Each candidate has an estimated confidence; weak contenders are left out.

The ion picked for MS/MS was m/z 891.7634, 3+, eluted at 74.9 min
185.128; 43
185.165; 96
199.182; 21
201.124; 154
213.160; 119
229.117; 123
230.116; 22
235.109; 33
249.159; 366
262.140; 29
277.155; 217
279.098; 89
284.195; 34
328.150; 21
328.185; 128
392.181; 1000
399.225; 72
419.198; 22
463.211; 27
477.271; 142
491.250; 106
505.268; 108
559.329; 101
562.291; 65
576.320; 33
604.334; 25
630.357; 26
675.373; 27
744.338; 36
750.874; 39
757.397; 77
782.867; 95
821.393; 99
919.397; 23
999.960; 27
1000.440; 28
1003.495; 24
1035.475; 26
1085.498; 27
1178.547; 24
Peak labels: 392.181 b3, 249.159 a2, 277.155 b2, 201.124 DI-CO internal, 477.271 a4, 328.185 DIV internal, 229.117 DI internal, 213.160 IV internal, 505.268 b4, 491.250 YDIV internal, 559.329 y4, 821.393 y6, 185.165 IV-CO internal, 782.867 y13^2, 279.098 YD internal, 757.397 y6-CH4SO, 399.225 DIVA internal, 284.195 IVA internal, 235.109 AY internal, 675.373 b6, 999.960 y17^2, 1035.475 y18^2, 604.334 b5, 919.397 y7-NH3, 328.150 PET internal
ID: LYDIVAYGVDPETSTIDM(ox)DEVRR - 90%
PTMs: oxidation on M18
Theoretical neutral mass: 2672.2640 Da
Intensity explained: 88%
Bond coverage: 8 of 22
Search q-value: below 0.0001
Residues whose order the peaks leave open: L1-Y2, Y7-D10, P11-D17, M18-D19, E20-R23

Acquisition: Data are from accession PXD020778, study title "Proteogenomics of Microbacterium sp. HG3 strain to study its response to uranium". Organism of origin: Microbacterium sp. The protein sample was treated with trypsin for digestion. Instrument of acquisition: Q Exactive HF.